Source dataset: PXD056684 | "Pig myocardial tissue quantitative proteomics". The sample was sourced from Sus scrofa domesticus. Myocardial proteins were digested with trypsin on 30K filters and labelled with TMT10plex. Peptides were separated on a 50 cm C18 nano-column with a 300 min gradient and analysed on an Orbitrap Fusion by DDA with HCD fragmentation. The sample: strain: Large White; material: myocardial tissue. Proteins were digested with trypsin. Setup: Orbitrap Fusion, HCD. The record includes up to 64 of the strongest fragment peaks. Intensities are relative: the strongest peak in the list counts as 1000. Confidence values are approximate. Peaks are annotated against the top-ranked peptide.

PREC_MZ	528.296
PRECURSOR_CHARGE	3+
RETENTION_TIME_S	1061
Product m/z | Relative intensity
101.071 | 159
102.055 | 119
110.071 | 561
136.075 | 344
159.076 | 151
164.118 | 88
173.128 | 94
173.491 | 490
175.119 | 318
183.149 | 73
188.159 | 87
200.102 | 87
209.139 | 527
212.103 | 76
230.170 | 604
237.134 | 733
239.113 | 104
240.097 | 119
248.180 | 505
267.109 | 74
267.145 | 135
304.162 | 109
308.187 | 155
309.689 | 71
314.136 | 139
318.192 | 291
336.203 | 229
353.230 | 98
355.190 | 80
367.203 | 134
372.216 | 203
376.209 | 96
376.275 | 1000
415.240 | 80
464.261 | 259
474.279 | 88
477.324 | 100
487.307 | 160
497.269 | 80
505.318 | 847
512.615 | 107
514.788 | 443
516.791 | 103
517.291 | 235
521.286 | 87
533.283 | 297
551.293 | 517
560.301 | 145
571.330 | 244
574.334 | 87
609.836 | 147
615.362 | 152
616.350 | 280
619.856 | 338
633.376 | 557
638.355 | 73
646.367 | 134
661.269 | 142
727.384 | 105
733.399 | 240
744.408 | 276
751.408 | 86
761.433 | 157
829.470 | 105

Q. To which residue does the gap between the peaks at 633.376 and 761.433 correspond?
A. A gap of 128.057 fits glutamine (Q), residue mass 128.059.

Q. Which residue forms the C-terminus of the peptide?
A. Lysine, written K.

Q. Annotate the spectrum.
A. y1 = 376.275; y2 = 505.318; b2 = 237.134; intact tag = 230.170; imm H = 110.071; y3 = 633.376; a2 = 209.139; b5 = 551.293; b5-H2O = 533.283; b3-H2O = 318.192; y3-NH3 = 616.350; y4-NH3 = 744.408; b4 = 464.261; b7-H2O = 733.399; b3 = 336.203; y4-H2O++ = 372.216; y2-H2O = 487.307; imm Q = 101.071; y4 = 761.433; y3-H2O++ = 308.187; y3-H2O = 615.362; int SA = 159.076; b5-H2O++ = 267.145; b6-H2O = 646.367; b7-H2O++ = 367.203; imm E = 102.055; b7++ = 376.209; int AQ = 200.102; b7 = 751.408

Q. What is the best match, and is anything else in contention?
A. HVVQSISAQQEK(tmt)
How sure: 99%

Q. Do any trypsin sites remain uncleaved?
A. Count: 0.

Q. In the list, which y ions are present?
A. y1, y2, y3 and y4.

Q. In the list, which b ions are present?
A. b2, b3, b4, b5 and b7.

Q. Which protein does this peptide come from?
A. ATP synthase subunit b (A0A4X1TA12), residues 260 to 271; it is shared, with other genes numbering 3.